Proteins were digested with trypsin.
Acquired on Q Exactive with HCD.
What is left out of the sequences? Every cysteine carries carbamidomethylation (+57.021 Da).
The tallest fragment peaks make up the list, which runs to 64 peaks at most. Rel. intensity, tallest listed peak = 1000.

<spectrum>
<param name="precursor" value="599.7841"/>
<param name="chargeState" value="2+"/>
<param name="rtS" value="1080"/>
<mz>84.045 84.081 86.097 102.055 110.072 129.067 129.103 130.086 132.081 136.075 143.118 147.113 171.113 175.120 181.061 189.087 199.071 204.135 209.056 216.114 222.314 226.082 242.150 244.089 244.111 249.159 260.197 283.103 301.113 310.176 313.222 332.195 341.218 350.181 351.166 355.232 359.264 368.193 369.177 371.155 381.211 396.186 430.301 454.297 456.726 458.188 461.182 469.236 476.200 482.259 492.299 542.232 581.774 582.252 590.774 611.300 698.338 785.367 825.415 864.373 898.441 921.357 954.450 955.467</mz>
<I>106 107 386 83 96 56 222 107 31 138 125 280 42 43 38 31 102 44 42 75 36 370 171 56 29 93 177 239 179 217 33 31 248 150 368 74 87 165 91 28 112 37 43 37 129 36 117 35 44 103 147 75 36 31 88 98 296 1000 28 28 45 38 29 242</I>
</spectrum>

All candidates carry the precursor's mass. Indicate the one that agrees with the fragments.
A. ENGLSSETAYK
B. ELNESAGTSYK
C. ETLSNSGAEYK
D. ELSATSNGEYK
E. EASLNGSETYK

Option A: ENGLSSETAYK.

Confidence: 0.99
Annotated peaks: imm. E-H2O (84.045); imm. K-NH3 (84.081); imm. L/I (86.097); a1 (102.055); y1-H2O (129.103); y1-NH3 (130.086); imm. Y (136.075); int. GL-CO (143.118); y1 (147.113); int. GL (171.113); b2-H2O (226.082); b2 (244.089); b3-H2O (283.103); b3 (301.113); y2 (310.176); y3 (381.211); b4-H2O (396.186); y9-H2O 2+ (469.236); y4 (482.259); prec-H2O 2+ (590.774); y5 (611.300); y6 (698.338); y7 (785.367); y8 (898.441); y9 (955.467)